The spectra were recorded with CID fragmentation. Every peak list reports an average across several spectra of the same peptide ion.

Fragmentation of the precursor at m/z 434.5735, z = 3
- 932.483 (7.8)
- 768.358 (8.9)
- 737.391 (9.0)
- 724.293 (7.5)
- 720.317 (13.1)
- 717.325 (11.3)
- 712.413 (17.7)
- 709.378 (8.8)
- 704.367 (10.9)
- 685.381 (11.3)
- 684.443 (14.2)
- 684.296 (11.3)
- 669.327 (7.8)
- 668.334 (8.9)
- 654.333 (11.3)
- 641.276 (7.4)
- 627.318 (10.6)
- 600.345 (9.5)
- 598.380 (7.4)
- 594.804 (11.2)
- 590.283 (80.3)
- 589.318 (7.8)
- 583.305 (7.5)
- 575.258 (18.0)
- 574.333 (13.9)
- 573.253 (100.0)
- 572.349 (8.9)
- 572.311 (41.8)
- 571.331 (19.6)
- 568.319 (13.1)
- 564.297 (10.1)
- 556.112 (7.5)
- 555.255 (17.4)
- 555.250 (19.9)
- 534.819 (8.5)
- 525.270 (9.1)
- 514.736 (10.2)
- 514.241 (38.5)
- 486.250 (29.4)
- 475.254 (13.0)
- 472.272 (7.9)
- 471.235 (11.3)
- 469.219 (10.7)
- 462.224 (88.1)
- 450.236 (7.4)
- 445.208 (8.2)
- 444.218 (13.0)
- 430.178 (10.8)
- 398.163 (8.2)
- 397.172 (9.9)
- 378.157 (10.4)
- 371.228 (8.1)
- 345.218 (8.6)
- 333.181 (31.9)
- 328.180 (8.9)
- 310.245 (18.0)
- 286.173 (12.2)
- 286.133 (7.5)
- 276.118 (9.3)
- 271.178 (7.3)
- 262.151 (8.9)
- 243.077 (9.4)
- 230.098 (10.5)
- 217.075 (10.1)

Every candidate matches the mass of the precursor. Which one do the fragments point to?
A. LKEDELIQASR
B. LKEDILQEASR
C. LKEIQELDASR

Candidate B. Tally of matched b and y ions: 7 for A, 9 for B and 5 for C.

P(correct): 99%
Fragment annotation: 262.151 is y2, 333.181 is y3, 462.224 is y4, 590.283 is y5, 594.804 is y10(2+), 371.228 is b3, 486.250 is b4, 712.413 is b6, 564.297 is b10(2+), 444.218 is y4-18, 445.208 is y4-17, 573.253 is y5-17, 469.219 is b4-17, 471.235 is internal-EDIL